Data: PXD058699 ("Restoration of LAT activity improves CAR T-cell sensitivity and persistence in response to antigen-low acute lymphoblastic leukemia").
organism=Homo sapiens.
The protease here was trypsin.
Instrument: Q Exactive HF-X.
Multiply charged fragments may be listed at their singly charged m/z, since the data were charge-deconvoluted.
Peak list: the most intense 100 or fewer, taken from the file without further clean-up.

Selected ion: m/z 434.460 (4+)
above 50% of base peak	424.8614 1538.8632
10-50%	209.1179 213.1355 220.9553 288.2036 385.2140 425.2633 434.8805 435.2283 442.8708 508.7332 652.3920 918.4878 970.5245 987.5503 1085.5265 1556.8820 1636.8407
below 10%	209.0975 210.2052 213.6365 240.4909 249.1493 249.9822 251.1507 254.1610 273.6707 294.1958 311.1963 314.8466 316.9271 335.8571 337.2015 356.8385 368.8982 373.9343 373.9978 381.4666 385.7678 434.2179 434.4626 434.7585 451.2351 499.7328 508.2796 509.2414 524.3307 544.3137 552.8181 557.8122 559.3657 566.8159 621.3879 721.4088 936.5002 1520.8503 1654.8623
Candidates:
1. RPIERS[Phospho]QS[Phospho]PVHLR, 0.99
Chemical formula: C67H117N25O25P2
Bond coverage: 6 of 12
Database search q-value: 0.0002
Species: Homo sapiens
Residues the ladder does not order: R1-P2, I3-R5, S6-S8, L12-R13
Annotated peaks: 213.1355: y3²⁺ | 213.6365: y3²⁺ 13C | 254.1610: b2 | 288.2036: y2 | 311.1963: y5²⁺ | 425.2633: y3 | 434.4626: prec⁴⁺ | 524.3307: y4 | 621.3879: y5 | 652.3920: b5 | 721.4088: b6-H3PO4